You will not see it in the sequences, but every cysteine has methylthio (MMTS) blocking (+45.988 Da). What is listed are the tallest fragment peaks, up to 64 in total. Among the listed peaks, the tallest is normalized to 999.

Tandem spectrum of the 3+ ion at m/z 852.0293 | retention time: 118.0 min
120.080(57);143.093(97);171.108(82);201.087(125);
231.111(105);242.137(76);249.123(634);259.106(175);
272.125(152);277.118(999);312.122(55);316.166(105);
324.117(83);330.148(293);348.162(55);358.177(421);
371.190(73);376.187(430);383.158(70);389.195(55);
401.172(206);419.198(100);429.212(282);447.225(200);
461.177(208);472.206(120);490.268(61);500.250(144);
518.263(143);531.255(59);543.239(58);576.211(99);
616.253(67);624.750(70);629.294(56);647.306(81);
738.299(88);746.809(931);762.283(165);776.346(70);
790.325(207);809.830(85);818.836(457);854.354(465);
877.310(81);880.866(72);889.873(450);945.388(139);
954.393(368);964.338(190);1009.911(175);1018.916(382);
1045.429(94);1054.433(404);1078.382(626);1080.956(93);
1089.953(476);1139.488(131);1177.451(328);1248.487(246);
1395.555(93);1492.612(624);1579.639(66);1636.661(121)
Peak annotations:
277.12 → b2
746.81 → y12++
249.12 → a2
1078.38 → y8
1492.61 → y12
1089.95 → y20++
854.35 → y15++
818.84 → y14++
889.87 → y16++
376.19 → b3
358.18 → b3-H2O
1054.43 → y19++
1018.92 → y18++
954.39 → y17++
1177.45 → y9
429.21 → b4-H2O
1248.49 → y10
461.18 → y3
790.33 → y13++
447.23 → b4
964.34 → y7
259.11 → b2-H2O
1009.91 → y18-H2O++
762.28 → y5
272.13 → int AAE
500.25 → b5-H2O
518.26 → b5
945.39 → y17-H2O++
1139.49 → y21++
201.09 → int AE
1636.66 → y14
316.17 → int PFA
1045.43 → y19-H2O++
1080.96 → y20-H2O++
1395.56 → y11
738.30 → y12-NH3++
809.83 → y14-H2O++
324.12 → y2
647.31 → b6
877.31 → y6
371.19 → int VAAE
880.87 → y16-H2O++
624.75 → y10++
776.35 → b7
1579.64 → y13
490.27 → a5
120.08 → Imm-F
629.29 → b6-H2O
Peptide candidates:
#1 EFVAAEEAAGSPFAVNSDWDHCR (99%)
PTMs: only the fixed ones
Chemical formula: C110H156N30O37S2
Precursor error: -1.1 ppm
Matched intensity: 88%
Bond coverage: 19 of 22
From protein: Sulfhydryl oxidase (HPBE_LOCUS15787, A0A183G339)
Protein's organism: Heligmosomoides polygyrus

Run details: The sample was obtained from Heligmosomoides polygyrus bakeri. Proteolysis: trypsin. Spectrometer: LTQ Orbitrap Elite.